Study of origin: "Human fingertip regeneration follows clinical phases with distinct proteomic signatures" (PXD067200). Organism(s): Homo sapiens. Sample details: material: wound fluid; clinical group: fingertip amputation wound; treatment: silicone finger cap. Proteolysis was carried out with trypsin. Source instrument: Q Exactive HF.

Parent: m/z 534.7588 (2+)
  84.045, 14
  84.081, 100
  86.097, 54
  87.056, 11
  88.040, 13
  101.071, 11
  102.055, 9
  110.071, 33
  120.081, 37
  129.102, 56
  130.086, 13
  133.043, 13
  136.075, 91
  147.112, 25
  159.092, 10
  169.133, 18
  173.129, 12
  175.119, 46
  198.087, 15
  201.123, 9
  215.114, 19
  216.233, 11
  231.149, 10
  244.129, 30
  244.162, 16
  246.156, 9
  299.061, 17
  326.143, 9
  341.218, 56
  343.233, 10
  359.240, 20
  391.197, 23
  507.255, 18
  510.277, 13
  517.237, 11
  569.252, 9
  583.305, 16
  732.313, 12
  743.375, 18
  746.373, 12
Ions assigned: 84.045 = immonium E-18, 84.081 = immonium K-17, 87.056 = immonium N, 101.071 = immonium Q, 102.055 = immonium E, 129.102 = y1-18, 130.086 = y1-17, 147.112 = y1, 159.092 = immonium W, 198.087 = b2, 244.162 = y2, 326.143 = b3, 341.218 = y3, 743.375 = y6
Interpretation: [Delta:H(2)C(2)]-NGQWSEPPK
Assignment confidence: fairly high
Lower-ranked matches: none
PTMs: an acetaldehyde adduct on the N-terminus
Error: -0.5 ppm
Intensity explained: 39%
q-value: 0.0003
Precursor neutral mass: 1067.503 Da